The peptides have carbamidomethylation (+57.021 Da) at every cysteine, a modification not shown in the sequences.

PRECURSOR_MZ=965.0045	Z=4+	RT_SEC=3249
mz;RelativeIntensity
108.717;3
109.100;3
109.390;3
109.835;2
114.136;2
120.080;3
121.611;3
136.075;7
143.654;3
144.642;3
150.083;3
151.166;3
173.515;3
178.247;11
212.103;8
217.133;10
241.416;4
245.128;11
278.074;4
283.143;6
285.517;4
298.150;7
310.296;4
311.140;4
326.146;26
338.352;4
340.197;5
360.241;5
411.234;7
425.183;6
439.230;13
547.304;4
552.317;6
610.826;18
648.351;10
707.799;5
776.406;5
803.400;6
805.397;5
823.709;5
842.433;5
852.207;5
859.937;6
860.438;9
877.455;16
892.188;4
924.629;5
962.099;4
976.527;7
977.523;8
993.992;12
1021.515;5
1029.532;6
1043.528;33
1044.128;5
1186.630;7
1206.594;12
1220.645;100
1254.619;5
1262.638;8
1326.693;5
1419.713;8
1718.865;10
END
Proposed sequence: YFNPIGAHPTAHIGELPNGVPNNLIPFVTQTAMGIR
Posterior probability: 90%
Mass error: +0.2 ppm
Intensity explained: 68%
Bonds covered: 14 of 35
From protein: UDP-glucose 4-epimerase (galE, A0A2D3LLG2)
Location: 182-217
Neutral mass: 3855.989 Da
Residues the ladder does not order: Y1-F2, P4-I13, G14-E15, P17-G19, P21-L24, P26-F27, A32-R36
Peak labels: 547.304 (y5) | 648.351 (y6) | 776.406 (y7) | 877.455 (y8) | 439.230 (y8²⁺) | 976.527 (y9) | 1220.645 (y11) | 610.826 (y11²⁺) | 311.140 (b2) | 425.183 (b3) | 1419.713 (b13) | 803.400 (b15²⁺) | 1718.865 (b16) | 859.937 (b16²⁺) | 993.992 (b19²⁺) | 1043.528 (b20²⁺) | 1262.638 (b24²⁺) | 860.438 (y8-NH3) | 283.143 (a2) | 212.103 (internal NP) | 217.133 (internal PF-CO) | 245.128 (internal PF) | 326.146 (internal PNN) | 552.317 (internal PNNLI) | 120.080 (immonium F) | 136.075 (immonium Y) | 977.523 (y9+i)

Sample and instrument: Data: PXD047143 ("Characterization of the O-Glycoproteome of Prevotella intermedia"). The sample comes from Prevotella intermedia ATCC 25611 = DSM 20706. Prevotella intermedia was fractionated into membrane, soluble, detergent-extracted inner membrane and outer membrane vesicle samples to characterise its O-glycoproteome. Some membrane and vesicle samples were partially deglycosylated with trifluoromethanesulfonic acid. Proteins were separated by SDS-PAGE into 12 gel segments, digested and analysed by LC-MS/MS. The sample: strain: ATCC 25611. The protease here was trypsin. Source instrument: Orbitrap Fusion Lumos.